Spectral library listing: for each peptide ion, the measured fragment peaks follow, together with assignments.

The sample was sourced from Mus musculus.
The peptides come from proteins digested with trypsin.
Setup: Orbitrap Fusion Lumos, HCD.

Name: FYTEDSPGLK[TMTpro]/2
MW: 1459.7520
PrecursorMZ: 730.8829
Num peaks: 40
120.0808 189 Imm-F
136.0617 55
136.0756 259 Imm-Y
152.0566 62
155.0814 47 int. PG
175.1188 39
185.0918 38 int. SP
203.0659 50 int. DS
203.1023 106 int. TE-CO
213.0867 42 int. TE-H2O
230.1700 86
231.0973 161 int. TE
233.1801 55
245.0767 42 int. ED
247.1074 54 int. YT-H2O
265.1180 73 int. YT
283.1438 488 a_2
305.2142 105 intact tag
311.1387 205 b_2
314.0980 44
328.1135 37 int. TED-H2O
346.1242 137 int. TED
359.7424 165
388.2876 79
394.1758 89 b_3-H2O
404.2826 50
412.1862 78 b_3
415.1455 47
451.3196 602 y_1
523.8372 44
564.4033 163 y_2
621.4247 281 y_3
681.4267 59
717.4747 66
718.4771 999 y_4
805.5089 270 y_5
920.5352 118 y_6
1049.5769 46 y_7
1057.5292 42
1150.6245 47 y_8
Confidence: 0.99

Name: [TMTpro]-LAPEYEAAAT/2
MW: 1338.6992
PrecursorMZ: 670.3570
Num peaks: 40
136.0757 493 Imm-Y
143.0815 36 int. AA
173.0919 139 y_2-H2O
191.1025 22 y_2
201.0868 31 int. EA
227.1025 52 int. PE
230.1701 31
244.1291 82 y_3-H2O
265.1182 23 int. EY-CO
276.0867 22
293.1130 183 int. EY
293.6977 62
305.2143 36 intact tag
358.2190 72
364.1502 34 int. YEA
390.1660 28 int. PEY
390.3035 23 a_1
416.7479 22
418.2983 155 b_1
425.7532 38
439.7506 108
451.3199 32
488.3329 29
489.3353 520 b_2
501.1977 20
504.2718 32
519.2084 73 int. PEYE
590.2454 20 int. PEYEA
687.4354 37 a_4
714.4280 60
715.4301 999 b_4
718.4043 21
850.4979 32 a_5
860.4825 23 b_5-H2O
878.4930 261 b_5
1007.5350 106 b_6
1078.5720 48 b_7
1178.6113 27
1183.6262 21
1184.6282 21
Confidence: 0.99

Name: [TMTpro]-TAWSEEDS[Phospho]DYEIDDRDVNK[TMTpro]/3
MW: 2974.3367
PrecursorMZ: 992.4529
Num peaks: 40
178.3716 488
230.1697 492
305.2139 525 intact tag
388.2874 263
406.2615 672 b_1
451.3193 579 y_1
459.2876 149 b_2-H2O
468.2831 510 y_5++
477.2985 728 b_2
525.7962 770 y_6++
565.3621 329 y_2
635.3834 210 a_3
639.8506 289 y_8++
663.3777 521 b_3
664.4302 282 y_3
750.4088 282 b_4
779.4518 198 y_4
780.4425 151
785.9046 366 y_10++
786.4057 656 y_10++ isotope
878.4309 245
879.4490 304 b_5
890.4484 148
895.4648 197
935.5574 212 y_5
954.1223 221
959.7913 999 prec-H3PO4+++
1008.4919 278 b_6
1050.5846 385 y_6
1107.9834 149
1123.5194 303 b_7
1201.0372 180 y_17-H3PO4++
1307.5715 260 b_9-H3PO4
1350.1107 178
1353.1202 199
1359.1150 366
1361.1230 566
1371.1299 176
1415.6843 149
1828.7805 172
Confidence: 0.99